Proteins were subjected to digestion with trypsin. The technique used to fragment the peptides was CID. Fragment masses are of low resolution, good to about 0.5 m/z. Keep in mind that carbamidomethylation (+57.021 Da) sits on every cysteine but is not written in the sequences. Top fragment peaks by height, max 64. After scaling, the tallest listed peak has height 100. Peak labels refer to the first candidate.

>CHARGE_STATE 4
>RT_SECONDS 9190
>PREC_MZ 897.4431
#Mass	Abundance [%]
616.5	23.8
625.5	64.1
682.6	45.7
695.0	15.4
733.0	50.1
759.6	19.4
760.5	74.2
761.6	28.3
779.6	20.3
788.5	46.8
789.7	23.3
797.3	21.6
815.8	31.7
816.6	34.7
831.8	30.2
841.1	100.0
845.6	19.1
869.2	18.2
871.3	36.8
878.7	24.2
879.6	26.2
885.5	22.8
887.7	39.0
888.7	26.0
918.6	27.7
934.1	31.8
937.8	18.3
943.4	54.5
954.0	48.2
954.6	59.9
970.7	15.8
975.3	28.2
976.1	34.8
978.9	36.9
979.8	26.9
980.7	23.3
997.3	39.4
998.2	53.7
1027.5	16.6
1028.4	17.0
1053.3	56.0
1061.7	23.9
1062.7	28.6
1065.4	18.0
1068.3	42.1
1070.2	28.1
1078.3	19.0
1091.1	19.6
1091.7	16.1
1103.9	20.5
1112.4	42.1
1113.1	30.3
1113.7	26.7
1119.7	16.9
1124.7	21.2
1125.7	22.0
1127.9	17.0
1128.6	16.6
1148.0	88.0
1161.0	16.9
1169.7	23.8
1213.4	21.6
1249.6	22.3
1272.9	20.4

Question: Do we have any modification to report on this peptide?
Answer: Yes, namely oxidation on M24.

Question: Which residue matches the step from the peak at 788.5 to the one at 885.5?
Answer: Observed 97.0, residue mass 97.1, matched to proline (P).

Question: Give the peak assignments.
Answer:
841.1,y16^2
760.5,y7
954.0,b17^2
788.5,b8
682.6,y13^2
934.1,y25^3
1113.1,b20^2
761.6,y7 13C
918.6,y9
1169.7,b21^2
789.7,b8 13C
885.5,b9
1249.6,y12
1103.9,b20-18^2
759.6,b14^2
695.0,b13^2

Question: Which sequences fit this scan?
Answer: DVFQAAGVPVKFEEIYLSETNPSM(+15.99)SANLDTAVK, secure

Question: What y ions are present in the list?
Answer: y7, y9, y12, y13, y16 and y25.